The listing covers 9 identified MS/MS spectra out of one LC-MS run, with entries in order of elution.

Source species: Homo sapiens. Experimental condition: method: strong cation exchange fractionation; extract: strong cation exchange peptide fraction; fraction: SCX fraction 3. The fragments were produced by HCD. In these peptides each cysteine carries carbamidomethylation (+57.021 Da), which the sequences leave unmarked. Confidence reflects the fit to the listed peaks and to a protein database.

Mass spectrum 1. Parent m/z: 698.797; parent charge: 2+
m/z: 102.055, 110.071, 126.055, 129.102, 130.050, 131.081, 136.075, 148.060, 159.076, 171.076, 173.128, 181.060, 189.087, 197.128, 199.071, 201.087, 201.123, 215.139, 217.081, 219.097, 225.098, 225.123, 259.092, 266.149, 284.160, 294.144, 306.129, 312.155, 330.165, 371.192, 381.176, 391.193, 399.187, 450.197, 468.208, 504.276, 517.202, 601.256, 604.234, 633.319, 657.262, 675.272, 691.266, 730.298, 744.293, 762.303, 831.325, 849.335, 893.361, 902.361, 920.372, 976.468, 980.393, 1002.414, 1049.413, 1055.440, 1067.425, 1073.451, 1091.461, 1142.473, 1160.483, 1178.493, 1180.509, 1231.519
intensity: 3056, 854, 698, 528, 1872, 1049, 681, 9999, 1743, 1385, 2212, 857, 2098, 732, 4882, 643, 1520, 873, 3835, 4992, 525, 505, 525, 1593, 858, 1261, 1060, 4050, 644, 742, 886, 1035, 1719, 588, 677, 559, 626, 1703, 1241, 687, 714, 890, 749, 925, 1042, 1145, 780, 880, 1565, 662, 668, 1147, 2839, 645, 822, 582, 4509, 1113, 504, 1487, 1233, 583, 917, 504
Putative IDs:
1. ESLSSYEHSASAE (high, 99%)
Assigned peaks: 148.060 is y1, 219.097 is y2, 306.129 is y3, 601.256 is y6, 730.298 is y7, 893.361 is y8, 980.393 is y9, 1067.425 is y10, 1180.509 is y11, 217.081 is b2, 330.165 is b3, 1091.461 is b10, 1178.493 is b11, 130.050 is y1-H2O, 201.087 is y2-H2O, 1049.413 is y10-H2O, 199.071 is b2-H2O, 312.155 is b3-H2O, 399.187 is b4-H2O, 1002.414 is b9-H2O, 1073.451 is b10-H2O, 1160.483 is b11-H2O, 1231.519 is b12-H2O, 102.055 is a1, 189.087 is a2, 131.081 is SA-CO internal, 159.076 is SA internal, 173.128 is SL-CO internal, 201.123 is SL internal, 225.098 is HS internal, 517.202 is SYEH internal, 110.071 is imm H, 136.075 is imm Y

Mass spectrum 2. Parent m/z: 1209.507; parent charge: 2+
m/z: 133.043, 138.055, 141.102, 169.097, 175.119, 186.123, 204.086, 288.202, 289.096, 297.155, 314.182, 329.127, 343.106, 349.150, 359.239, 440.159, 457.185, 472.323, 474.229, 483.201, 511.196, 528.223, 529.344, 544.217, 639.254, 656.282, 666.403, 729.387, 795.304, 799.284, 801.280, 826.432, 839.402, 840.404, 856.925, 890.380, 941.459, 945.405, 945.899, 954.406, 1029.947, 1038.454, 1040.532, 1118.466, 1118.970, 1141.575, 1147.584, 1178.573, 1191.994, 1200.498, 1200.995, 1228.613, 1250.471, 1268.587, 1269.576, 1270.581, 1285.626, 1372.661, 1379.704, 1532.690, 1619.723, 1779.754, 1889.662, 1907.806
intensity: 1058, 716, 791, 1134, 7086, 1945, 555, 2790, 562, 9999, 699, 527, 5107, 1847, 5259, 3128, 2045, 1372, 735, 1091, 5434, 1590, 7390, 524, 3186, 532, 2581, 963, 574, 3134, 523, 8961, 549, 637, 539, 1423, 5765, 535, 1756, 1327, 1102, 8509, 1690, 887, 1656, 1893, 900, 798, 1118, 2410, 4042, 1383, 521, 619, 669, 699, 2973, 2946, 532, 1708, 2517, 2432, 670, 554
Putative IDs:
1. [Gln->pyro-Glu]-QACPAQCSCSGSTVDCHGLALR (high, 99%)
Assigned peaks: 175.119 is y1, 288.202 is y2, 359.239 is y3, 472.323 is y4, 529.344 is y5, 666.403 is y6, 826.432 is y7, 941.459 is y8, 1040.532 is y9, 1141.575 is y10, 1228.613 is y11, 1285.626 is y12, 1372.661 is y13, 1532.690 is y14, 1619.723 is y15, 1779.754 is y16, 890.380 is y16^2, 1907.806 is y17, 954.406 is y17^2, 1038.454 is y19^2, 1118.466 is y20^2, 343.106 is b3, 440.159 is b4, 511.196 is b5, 639.254 is b6, 799.284 is b7, 1889.662 is b17, 945.405 is y17-H2O^2, 945.899 is y17-NH3^2, 1029.947 is y19-NH3^2, 483.201 is a5, 1200.498 is precursor-H2O^2, 1200.995 is precursor-NH3^2, 141.102 is PA-CO internal, 169.097 is PA internal, 289.096 is QC internal, 297.155 is PAQ internal, 329.127 is ACP internal, 457.185 is CPAQ internal, 544.217 is PAQCS internal, 133.043 is imm C(cam), 1118.970 is y20^2 13C

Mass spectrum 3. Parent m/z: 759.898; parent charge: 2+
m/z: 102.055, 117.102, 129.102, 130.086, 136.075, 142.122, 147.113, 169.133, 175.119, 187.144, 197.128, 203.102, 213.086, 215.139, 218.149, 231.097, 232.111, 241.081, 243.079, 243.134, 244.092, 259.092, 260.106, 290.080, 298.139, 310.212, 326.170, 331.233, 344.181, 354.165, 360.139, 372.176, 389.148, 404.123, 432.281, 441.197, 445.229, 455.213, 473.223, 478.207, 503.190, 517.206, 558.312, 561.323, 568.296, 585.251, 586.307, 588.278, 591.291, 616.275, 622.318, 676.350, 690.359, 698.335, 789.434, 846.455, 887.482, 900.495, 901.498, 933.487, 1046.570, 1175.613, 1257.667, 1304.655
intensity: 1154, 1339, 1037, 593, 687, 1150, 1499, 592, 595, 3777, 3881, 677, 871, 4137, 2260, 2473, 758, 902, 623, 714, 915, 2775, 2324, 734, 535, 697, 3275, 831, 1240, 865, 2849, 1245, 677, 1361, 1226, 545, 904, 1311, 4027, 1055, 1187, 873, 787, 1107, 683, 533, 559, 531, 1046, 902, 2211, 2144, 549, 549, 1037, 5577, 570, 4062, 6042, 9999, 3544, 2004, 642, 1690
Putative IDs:
1. LTEELSGLDETIAK (high, 99%)
Assigned peaks: 147.113 is y1, 218.149 is y2, 331.233 is y3, 432.281 is y4, 561.323 is y5, 676.350 is y6, 789.434 is y7, 846.455 is y8, 933.487 is y9, 1046.570 is y10, 1175.613 is y11, 1304.655 is y12, 215.139 is b2, 344.181 is b3, 473.223 is b4, 586.307 is b5, 129.102 is y1-H2O, 130.086 is y1-NH3, 197.128 is b2-H2O, 326.170 is b3-H2O, 455.213 is b4-H2O, 568.296 is b5-H2O, 187.144 is a2, 445.229 is a4, 558.312 is a5, 203.102 is TE-CO internal, 213.086 is TE-H2O internal, 231.097 is TE internal, 241.081 is EE-H2O internal, 243.134 is EL internal, 259.092 is EE internal, 354.165 is EEL-H2O internal, 360.139 is TEE internal, 372.176 is EEL internal, 102.055 is imm E

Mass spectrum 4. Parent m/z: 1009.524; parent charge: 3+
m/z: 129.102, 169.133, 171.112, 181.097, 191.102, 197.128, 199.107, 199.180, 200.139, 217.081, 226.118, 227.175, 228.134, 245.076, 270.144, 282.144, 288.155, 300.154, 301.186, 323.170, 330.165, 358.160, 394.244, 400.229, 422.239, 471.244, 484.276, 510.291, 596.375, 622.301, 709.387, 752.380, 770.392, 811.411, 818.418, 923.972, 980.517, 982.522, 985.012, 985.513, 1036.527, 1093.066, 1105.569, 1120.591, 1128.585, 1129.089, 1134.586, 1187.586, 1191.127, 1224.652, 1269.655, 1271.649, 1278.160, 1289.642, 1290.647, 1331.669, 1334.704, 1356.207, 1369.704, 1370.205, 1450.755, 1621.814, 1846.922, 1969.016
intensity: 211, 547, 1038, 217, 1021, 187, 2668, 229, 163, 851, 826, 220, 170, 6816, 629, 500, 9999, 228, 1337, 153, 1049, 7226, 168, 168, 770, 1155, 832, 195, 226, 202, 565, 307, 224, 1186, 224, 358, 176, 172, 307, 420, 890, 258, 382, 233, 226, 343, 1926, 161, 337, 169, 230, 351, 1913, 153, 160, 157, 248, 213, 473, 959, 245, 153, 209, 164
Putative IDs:
1. DEILPTTPISEQKGGKPEPPAMPQPVPTA as its M+1 isotope (fairly high, 90%)
Assigned peaks: 191.102 is y2, 288.155 is y3, 484.276 is y5, 709.387 is y7, 1105.569 is y11, 1331.669 is y13, 1128.585 is y22^2, 1278.160 is y25^2, 1334.704 is y26^2, 245.076 is b2, 358.160 is b3, 471.244 is b4, 770.392 is b7, 1271.649 is b24^2, 1369.704 is b26^2, 270.144 is y3-H2O, 1269.655 is y25-NH3^2, 752.380 is b7-H2O, 217.081 is a2, 330.165 is a3, 169.133 is PV-CO internal, 171.112 is PT-CO internal, 181.097 is PT-H2O internal, 197.128 is PV internal, 199.107 is PT internal, 199.180 is IL-CO internal, 226.118 is PQ internal, 227.175 is IL internal, 282.144 is PTT-H2O internal, 300.154 is PTT internal, 323.170 is PQP internal, 422.239 is PQPV internal, 510.291 is PTTPI internal, 622.301 is PPAMPQ internal, 1129.089 is y22^2 13C, 1370.205 is b26^2 13C

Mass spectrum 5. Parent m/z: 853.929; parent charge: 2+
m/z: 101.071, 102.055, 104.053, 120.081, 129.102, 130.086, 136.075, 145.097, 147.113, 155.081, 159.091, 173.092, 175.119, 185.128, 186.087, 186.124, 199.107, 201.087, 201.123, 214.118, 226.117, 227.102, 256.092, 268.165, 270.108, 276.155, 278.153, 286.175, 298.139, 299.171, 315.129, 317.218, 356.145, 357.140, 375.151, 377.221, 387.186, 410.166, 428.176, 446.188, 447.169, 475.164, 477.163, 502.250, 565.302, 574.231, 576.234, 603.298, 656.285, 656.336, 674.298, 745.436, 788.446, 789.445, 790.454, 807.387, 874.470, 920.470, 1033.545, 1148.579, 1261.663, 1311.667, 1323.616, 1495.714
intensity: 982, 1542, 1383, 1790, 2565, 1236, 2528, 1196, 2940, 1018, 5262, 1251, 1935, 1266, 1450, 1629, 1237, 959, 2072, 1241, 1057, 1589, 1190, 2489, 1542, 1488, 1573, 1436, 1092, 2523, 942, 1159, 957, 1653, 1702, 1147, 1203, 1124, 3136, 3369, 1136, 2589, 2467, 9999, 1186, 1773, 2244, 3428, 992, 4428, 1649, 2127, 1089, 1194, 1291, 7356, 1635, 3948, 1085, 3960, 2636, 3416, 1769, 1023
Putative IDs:
1. ATDSAIDILGFTPEEK (high, 99%)
Assigned peaks: 147.113 is y1, 276.155 is y2, 502.250 is y4, 603.298 is y5, 807.387 is y7, 920.470 is y8, 1033.545 is y9, 1148.579 is y10, 1261.663 is y11, 173.092 is b2, 375.151 is b4, 446.188 is b5, 674.298 is b7, 129.102 is y1-H2O, 130.086 is y1-NH3, 387.186 is y3-H2O, 155.081 is b2-H2O, 270.108 is b3-H2O, 357.140 is b4-H2O, 428.176 is b5-H2O, 656.285 is b7-H2O, 145.097 is a2, 185.128 is AI internal, 199.107 is TP internal, 227.102 is PE internal, 356.145 is PEE internal, 102.055 is imm E, 120.081 is imm F

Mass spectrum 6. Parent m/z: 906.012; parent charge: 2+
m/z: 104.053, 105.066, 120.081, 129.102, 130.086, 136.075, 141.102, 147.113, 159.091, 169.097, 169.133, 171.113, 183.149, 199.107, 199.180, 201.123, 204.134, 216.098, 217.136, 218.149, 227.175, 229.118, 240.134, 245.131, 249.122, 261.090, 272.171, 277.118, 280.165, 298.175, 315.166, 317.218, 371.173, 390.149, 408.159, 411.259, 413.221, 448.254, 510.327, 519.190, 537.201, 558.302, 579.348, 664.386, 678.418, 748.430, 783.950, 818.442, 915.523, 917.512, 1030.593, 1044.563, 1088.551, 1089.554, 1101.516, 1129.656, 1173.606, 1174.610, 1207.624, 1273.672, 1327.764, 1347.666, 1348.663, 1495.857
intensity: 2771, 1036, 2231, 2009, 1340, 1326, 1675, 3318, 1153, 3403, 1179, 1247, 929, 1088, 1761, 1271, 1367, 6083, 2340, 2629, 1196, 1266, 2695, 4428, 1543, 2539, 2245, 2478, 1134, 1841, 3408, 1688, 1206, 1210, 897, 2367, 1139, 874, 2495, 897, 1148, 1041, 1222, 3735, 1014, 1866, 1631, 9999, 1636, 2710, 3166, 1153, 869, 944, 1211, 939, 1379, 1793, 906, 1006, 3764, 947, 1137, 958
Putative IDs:
1. IMAPAPTVLVPTVSMVGK (high, 99%)
Assigned peaks: 147.113 is y1, 204.134 is y2, 818.442 is y8, 917.512 is y9, 1030.593 is y10, 1129.656 is y11, 1327.764 is y13, 664.386 is y13^2, 1495.857 is y15, 748.430 is y15^2, 783.950 is y16^2, 245.131 is b2, 413.221 is b4, 129.102 is y1-H2O, 130.086 is y1-NH3, 217.136 is a2, 240.134 is APA internal, 280.165 is PTV-H2O internal, 298.175 is PTV internal, 371.173 is MAPA internal, 411.259 is PTVL internal, 510.327 is PTVLV internal, 579.348 is PAPTVL internal, 104.053 is imm M
Probable second peptide in the scan: EFMEVEEGTNVNIVAK [z=2] - 218.149 is y2, 277.118 is b2, 317.218 is y3, 408.159 is b3, 537.201 is b4, 915.523 is y9, 1044.563 is y10, 1173.606 is y11

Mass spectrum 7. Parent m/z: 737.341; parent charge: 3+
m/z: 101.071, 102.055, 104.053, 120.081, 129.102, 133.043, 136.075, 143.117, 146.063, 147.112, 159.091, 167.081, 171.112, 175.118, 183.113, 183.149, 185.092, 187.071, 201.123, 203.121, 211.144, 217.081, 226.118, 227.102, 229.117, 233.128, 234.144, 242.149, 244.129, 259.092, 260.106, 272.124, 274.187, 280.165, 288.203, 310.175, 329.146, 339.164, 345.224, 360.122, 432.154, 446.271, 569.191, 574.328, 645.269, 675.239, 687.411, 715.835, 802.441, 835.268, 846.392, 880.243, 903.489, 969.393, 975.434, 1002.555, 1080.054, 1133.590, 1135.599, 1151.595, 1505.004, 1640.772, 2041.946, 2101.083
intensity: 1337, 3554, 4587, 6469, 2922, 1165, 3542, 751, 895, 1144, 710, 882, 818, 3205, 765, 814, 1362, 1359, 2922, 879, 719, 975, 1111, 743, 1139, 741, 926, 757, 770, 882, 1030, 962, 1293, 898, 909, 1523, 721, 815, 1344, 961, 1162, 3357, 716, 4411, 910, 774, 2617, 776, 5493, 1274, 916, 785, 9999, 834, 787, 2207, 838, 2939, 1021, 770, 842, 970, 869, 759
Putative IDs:
1. GDVCQDCIQMVTDIQTAVR as its M+1 isotope (fairly high, 90%)
Assigned peaks: 175.118 is y1, 274.187 is y2, 345.224 is y3, 446.271 is y4, 574.328 is y5, 687.411 is y6, 802.441 is y7, 903.489 is y8, 1002.555 is y9, 1133.590 is y10, 272.124 is b3, 432.154 is b4, 675.239 is b6, 835.268 is b7, 244.129 is a3, 143.117 is AV-CO internal, 171.112 is AV internal, 183.113 is VT-H2O internal, 201.123 is VT internal, 217.081 is TD internal, 229.117 is DI internal, 242.149 is IQ internal, 260.106 is VC internal, 101.071 is imm Q, 104.053 is imm M, 133.043 is imm C(cam)

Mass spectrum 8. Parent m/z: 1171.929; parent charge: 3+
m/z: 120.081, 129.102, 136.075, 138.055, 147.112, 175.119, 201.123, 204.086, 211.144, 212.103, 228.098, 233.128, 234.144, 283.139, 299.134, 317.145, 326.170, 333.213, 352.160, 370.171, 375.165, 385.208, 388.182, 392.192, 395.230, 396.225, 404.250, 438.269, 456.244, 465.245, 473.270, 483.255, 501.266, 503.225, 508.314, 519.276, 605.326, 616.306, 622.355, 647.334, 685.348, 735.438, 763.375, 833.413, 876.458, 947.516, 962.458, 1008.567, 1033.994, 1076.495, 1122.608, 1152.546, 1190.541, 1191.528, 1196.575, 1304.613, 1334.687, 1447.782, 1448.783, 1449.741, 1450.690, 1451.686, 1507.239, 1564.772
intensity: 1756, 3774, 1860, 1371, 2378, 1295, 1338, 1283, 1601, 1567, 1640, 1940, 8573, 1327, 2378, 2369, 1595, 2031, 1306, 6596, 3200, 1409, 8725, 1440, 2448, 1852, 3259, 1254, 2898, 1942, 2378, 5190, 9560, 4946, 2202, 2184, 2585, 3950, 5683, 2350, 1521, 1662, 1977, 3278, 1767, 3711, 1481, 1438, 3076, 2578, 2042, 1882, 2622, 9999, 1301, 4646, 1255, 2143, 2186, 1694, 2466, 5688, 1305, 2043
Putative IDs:
1. SSAAALPSPILNPDIPYNQLFIN[Deamidated]NEWQDAVSK (fairly high, 85%)
Assigned peaks: 147.112 is y1, 234.144 is y2, 333.213 is y3, 404.250 is y4, 519.276 is y5, 647.334 is y6, 833.413 is y7, 962.458 is y8, 1076.495 is y9, 1191.528 is y10, 1304.613 is y11, 1451.686 is y12, 1564.772 is y13, 1033.994 is y17^2, 1196.575 is y20^2, 1507.239 is y26^2, 317.145 is b4, 388.182 is b5, 501.266 is b6, 685.348 is b8, 1008.567 is b11, 1122.608 is b12, 1334.687 is b14, 1447.782 is b15, 129.102 is y1-H2O, 228.098 is b3-H2O, 299.134 is b4-H2O, 370.171 is b5-H2O, 483.255 is b6-H2O, 473.270 is a6, 211.144 is LP internal, 212.103 is NP internal, 326.170 is PDI internal, 375.165 is PYN internal, 395.230 is LPSP internal, 438.269 is PILN internal, 503.225 is PYNQ internal, 508.314 is PSPIL internal, 616.306 is PYNQL internal, 622.355 is PSPILN internal, 763.375 is PYNQLF internal, 120.081 is imm F, 136.075 is imm Y, 1448.783 is b15 13C

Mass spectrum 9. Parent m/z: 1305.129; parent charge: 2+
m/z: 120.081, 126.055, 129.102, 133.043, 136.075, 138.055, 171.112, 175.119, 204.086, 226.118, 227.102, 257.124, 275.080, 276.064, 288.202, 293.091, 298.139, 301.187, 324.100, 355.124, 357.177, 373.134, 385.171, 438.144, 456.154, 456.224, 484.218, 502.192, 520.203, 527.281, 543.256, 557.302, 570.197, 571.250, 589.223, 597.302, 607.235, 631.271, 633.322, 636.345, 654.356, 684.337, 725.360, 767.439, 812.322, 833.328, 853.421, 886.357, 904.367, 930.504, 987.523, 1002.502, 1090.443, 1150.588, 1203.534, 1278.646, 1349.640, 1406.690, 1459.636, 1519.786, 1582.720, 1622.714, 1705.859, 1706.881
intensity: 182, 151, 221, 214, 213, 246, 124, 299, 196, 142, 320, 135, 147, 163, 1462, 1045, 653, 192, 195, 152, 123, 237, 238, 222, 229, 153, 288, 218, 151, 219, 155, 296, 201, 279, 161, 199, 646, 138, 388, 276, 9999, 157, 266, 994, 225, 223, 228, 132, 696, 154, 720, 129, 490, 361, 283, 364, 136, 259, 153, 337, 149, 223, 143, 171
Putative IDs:
1. [Gln->pyro-Glu]-QSSSFSPEAWLQQYGYLPPGDLR (fairly high, 90%)
Assigned peaks: 175.119 is y1, 288.202 is y2, 557.302 is y5, 654.356 is y6, 767.439 is y7, 930.504 is y8, 987.523 is y9, 1150.588 is y10, 1278.646 is y11, 1519.786 is y13, 1705.859 is y14, 373.134 is b4, 520.203 is b5, 607.235 is b6, 833.328 is b8, 904.367 is b9, 1090.443 is b10, 1203.534 is b11, 1459.636 is b13, 1622.714 is b14, 636.345 is y6-H2O, 355.124 is b4-H2O, 502.192 is b5-H2O, 589.223 is b6-H2O, 886.357 is b9-H2O, 227.102 is PE internal, 257.124 is QQ internal, 298.139 is PEA internal, 385.171 is SPEA internal, 484.218 is PEAW internal, 597.302 is PEAWL internal, 725.360 is PEAWLQ internal, 120.081 is imm F, 136.075 is imm Y